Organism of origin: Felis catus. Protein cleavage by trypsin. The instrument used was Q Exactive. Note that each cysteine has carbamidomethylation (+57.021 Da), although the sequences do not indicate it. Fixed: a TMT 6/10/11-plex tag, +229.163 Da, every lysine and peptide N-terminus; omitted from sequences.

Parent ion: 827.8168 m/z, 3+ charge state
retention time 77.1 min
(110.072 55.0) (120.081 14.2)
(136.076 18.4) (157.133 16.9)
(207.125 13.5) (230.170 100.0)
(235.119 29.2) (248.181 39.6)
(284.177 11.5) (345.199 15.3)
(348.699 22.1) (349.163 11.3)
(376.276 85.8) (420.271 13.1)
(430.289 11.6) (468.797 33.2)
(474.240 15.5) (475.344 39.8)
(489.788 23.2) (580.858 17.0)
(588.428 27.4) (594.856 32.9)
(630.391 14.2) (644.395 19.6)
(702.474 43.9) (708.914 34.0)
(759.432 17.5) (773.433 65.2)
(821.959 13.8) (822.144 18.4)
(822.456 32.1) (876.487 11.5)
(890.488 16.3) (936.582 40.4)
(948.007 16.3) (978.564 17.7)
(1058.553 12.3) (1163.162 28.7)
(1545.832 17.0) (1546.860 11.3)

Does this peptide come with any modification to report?
Modifications to report: none.

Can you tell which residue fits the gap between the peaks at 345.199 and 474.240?
Spacing 129.041 -> glutamate (E), residue mass 129.043.

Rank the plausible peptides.
1) DEFKPLVEEPHNLVK (confidence 99%)

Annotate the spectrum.
230.17: intact tag, 376.28: y1, 773.43: b9^2, 110.07: imm. H, 702.47: y4, 936.58: y6, 475.34: y2, 708.91: b8^2, 468.80: y6^2, 594.86: b6^2, 235.12: internal PH, 588.43: y3, 489.79: b4^2, 644.40: b7^2, 822.14: p-NH3^3, 978.56: b4, 890.49: b11^2, 474.24: b2, 345.20: b1, 120.08: imm. F, 821.96: b10^2, 207.13: internal PH-CO, 420.27: y5^2, 349.16: internal PHN

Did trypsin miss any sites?
No, none.

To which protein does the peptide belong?
Albumin (ALB, P49064), residues 399 to 413.